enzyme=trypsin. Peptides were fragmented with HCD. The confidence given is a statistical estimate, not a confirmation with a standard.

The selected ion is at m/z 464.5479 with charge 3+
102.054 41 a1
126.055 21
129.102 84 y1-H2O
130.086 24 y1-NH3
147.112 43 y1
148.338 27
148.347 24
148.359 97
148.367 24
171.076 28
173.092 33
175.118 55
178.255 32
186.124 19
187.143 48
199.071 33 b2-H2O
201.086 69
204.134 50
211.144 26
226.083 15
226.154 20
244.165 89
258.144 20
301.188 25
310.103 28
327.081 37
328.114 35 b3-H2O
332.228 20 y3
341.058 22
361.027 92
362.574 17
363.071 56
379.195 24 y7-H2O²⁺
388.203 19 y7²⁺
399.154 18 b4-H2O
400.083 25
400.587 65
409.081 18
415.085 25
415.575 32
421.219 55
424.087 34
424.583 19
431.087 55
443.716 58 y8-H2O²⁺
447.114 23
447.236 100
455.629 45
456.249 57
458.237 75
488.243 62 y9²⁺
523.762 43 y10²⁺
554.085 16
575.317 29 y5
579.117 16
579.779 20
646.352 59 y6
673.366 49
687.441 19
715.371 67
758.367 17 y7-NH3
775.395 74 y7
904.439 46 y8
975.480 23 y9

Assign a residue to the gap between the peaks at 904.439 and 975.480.
A residue mass of 71.037, that of alanine (A), matches the observed gap of 71.041.

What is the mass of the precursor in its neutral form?
First m/z − 1.00728, then × 3: 1390.622 Da.

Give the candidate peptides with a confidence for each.
ESEAAEEANEGKK
Conf.: 99%

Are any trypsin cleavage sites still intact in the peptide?
The number of missed sites is 1: after K12.